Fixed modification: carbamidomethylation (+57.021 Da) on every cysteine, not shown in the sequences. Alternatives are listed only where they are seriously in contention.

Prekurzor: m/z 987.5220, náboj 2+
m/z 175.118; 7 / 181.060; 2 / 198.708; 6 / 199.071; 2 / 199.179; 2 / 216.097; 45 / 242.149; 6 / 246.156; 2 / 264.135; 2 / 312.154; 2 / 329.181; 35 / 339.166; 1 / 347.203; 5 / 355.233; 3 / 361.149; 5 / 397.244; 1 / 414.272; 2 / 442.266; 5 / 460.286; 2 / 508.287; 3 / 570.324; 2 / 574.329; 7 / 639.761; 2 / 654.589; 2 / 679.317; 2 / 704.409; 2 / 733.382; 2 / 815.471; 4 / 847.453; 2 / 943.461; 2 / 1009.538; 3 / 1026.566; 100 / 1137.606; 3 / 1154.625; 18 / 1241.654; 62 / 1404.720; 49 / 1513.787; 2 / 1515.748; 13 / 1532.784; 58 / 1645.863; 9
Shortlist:
* SQLIQYSQPNQINLTAR - 99%
PTMs: none
Chemical formula: C85H140N26O28
Matched intensity: 92%
Bond coverage: 13 of 16
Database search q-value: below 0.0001
Stretches of unproven order: S1-Q2, P9-N10, Q11-I12
Explained peaks: 175.118 y1; 246.156 y2; 347.203 y3; 460.286 y4; 574.329 y5; 815.471 y7; 1026.566 y9; 1154.625 y10; 1241.654 y11; 1404.720 y12; 1532.784 y13; 1645.863 y14; 216.097 b2; 329.181 b3; 442.266 b4; 570.324 b5; 733.382 b6; 1009.538 y9-NH3; 1137.606 y10-NH3; 1515.748 y13-NH3; 199.071 b2-NH3; 312.154 b3-NH3; 414.272 a4; 242.149 int QL; 355.233 int QLI

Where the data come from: Species sampled: Schistosoma mansoni. Conditions of this sample: material: esophageal fragment of adult worm; time: adult, 45 days after mouse infection. Protein digestion was performed with trypsin. The data come from Q Exactive HF.